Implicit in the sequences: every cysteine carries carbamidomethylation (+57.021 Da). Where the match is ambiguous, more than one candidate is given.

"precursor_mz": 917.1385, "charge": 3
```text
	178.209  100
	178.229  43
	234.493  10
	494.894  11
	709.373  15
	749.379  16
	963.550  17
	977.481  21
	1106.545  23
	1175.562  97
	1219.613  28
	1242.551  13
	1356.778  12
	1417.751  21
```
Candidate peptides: {"LPFYDLLDELIK(gg)PTSLASDNSQR": "toss-up"}
Measured neutral mass: 2748.394 Da
Fragment assignments: y11 at 1175.562, b6 at 749.379, b8 at 977.481, b9 at 1106.545, b10 at 1219.613

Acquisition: Sampled organism(s): Homo sapiens. Recorded for this sample: strain: HEK293T; material: cells; genotype: mysterin RING finger mutant (H4014N) overexpression; extract: K-ε-GG ubiquitin remnant peptide enrichment. The sample was digested using trypsin. For these measurements the instrument was Orbitrap Fusion Lumos and fragmentation was done by HCD.